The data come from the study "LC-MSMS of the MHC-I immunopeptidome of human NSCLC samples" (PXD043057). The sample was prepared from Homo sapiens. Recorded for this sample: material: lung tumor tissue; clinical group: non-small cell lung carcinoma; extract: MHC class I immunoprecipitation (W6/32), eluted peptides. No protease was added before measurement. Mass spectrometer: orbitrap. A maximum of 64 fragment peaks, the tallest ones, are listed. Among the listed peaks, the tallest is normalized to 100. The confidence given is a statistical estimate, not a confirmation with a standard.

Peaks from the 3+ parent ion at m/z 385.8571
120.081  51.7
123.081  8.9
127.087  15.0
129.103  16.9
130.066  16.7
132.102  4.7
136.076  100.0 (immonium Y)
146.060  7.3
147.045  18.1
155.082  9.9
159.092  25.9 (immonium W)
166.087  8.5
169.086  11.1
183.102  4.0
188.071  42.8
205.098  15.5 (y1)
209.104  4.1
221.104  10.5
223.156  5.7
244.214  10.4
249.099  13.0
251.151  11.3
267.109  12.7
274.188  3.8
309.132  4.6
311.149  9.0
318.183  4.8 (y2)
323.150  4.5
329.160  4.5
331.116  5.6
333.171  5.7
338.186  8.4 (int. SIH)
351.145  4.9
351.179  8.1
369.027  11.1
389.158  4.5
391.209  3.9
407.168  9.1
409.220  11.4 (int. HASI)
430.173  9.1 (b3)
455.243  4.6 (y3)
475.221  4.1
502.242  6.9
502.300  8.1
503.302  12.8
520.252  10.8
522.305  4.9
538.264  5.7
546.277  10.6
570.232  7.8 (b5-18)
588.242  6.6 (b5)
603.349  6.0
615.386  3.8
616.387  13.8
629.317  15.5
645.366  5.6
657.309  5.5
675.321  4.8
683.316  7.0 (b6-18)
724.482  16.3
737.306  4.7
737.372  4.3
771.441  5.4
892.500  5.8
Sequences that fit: {"YEHASIHLW": "99%"}
Molecular formula: C55H74N14O14
Monoisotopic mass: 1154.5509 Da
Precursor mass error: -1.2 ppm
Backbone bonds with an ion: 5 of 8
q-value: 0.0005
Protein: Caprin-1 (CAPRIN1, Q14444)
Protein positions: 207-215
Species: Homo sapiens
Neutral mass: 1154.549 Da